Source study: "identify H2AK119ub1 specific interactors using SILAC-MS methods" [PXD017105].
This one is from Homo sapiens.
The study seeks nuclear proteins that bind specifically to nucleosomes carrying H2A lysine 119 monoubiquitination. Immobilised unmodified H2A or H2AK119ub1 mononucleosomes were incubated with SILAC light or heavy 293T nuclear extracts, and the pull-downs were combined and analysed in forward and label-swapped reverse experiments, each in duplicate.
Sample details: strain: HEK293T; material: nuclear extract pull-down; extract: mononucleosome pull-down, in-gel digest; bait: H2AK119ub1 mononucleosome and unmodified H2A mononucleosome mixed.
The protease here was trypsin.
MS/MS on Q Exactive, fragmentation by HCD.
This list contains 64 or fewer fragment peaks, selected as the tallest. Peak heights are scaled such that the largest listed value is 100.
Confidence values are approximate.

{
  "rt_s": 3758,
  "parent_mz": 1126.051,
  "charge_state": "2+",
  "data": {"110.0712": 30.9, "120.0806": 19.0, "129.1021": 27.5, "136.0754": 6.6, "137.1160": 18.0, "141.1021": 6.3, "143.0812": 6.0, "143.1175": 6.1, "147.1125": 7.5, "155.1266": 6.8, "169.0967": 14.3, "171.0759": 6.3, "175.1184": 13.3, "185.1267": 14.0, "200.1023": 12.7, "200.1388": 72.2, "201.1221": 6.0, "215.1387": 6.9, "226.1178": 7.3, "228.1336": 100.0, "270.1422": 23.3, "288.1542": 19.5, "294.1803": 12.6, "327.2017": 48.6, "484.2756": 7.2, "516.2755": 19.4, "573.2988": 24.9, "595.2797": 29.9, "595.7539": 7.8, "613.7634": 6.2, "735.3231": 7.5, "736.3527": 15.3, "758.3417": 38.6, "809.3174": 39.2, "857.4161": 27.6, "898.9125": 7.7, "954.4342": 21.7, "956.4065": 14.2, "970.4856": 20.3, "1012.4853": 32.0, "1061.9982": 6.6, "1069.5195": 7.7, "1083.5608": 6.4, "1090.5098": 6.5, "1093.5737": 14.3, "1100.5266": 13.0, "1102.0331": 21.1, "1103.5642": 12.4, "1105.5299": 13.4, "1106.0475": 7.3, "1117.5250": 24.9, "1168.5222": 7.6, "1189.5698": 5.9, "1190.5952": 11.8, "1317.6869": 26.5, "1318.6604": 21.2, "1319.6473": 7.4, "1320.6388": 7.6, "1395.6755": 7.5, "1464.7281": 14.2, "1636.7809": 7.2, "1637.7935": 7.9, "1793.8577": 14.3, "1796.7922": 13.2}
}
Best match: no reliable match